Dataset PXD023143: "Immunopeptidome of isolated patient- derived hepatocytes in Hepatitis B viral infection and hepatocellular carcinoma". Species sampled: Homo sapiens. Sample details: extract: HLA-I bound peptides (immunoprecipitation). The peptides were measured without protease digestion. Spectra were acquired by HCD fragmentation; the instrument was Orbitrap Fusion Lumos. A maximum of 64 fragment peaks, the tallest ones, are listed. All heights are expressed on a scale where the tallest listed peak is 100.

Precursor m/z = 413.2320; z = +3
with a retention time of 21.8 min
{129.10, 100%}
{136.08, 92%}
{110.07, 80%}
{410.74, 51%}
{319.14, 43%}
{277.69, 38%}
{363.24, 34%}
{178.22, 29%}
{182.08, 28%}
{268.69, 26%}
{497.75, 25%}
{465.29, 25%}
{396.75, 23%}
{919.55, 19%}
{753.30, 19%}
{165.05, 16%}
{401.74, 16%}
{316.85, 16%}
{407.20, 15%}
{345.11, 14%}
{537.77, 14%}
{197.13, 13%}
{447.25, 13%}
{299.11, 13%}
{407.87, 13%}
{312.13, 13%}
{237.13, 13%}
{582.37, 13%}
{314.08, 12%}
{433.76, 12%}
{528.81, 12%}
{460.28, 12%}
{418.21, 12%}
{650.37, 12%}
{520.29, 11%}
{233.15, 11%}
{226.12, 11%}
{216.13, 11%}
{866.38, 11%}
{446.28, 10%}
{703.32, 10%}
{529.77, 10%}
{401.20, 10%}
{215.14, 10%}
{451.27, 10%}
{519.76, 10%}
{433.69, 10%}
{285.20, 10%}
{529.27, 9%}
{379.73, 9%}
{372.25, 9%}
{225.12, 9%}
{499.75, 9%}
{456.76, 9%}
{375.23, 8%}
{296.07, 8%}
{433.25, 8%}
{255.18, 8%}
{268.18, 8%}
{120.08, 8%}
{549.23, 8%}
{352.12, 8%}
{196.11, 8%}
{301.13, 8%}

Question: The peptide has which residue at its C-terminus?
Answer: Tyrosine (Y).

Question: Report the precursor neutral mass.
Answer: 1236.674 Da, from (m/z − 1.00728) × 3.

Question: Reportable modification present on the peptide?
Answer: No.

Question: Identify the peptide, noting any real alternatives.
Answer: RKPTVTHVHY - confident, 99%

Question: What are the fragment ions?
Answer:
* 182.08 = y1
* 319.14 = y2
* 418.21 = y3
* 285.20 = b2
* 582.37 = b5
* 410.74 = b7++
* 919.55 = b8
* 460.28 = b8++
* 528.81 = b9++
* 301.13 = y2-H2O
* 268.18 = b2-NH3
* 465.29 = b4-H2O
* 233.15 = b4-H2O++
* 401.74 = b7-H2O++
* 451.27 = b8-H2O++
* 520.29 = b9-NH3++
* 110.07 = imm. H
* 136.08 = imm. Y

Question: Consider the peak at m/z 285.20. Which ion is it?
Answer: That peak, m/z 285.20, is b2: the first 2 residues (RK), charge 1+.

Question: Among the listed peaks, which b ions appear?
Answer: b2, b5, b7, b8 and b9.